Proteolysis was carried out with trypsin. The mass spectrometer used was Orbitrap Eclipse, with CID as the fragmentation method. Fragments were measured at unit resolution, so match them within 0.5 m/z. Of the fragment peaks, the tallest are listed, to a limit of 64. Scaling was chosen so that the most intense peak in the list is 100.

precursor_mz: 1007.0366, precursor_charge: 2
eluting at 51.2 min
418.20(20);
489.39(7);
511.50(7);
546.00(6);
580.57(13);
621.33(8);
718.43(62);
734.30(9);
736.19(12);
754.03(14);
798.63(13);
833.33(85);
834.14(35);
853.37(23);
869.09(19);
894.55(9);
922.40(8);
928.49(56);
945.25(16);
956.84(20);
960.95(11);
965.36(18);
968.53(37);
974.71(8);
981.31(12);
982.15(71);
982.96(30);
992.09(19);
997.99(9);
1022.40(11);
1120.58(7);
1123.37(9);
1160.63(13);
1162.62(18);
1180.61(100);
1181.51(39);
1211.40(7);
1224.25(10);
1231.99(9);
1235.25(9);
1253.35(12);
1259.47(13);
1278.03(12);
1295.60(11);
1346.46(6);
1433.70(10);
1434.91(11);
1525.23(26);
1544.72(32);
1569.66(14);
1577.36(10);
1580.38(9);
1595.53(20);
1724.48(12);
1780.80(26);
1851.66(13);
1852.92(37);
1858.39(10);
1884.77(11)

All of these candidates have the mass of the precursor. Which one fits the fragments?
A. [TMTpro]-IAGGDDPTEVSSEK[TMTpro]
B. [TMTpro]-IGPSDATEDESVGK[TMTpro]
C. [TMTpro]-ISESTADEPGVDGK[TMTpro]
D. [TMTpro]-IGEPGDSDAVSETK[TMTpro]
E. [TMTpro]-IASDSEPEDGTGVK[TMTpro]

The answer is [TMTpro]-IAGGDDPTEVSSEK[TMTpro], option A.

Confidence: high
Ion assignments:
m/z 1180.61: y8
m/z 833.33: b6
m/z 982.15: y6
m/z 718.43: b5
m/z 1181.51: y8 isotope
m/z 834.14: b6 isotope
m/z 1544.72: b13-H2O
m/z 982.96: y6 isotope
m/z 853.37: y5
m/z 1595.53: y13
m/z 418.20: b1
m/z 965.36: y6-NH3
m/z 1162.62: y8-H2O
m/z 798.63: y13++
m/z 1160.63: b9
m/z 1259.47: b10
m/z 736.19: y4-H2O
m/z 1295.60: y9
m/z 1433.70: b12
m/z 734.30: y11++
m/z 997.99: p-H2O++
m/z 489.39: b2
m/z 1346.46: b11
m/z 546.00: b3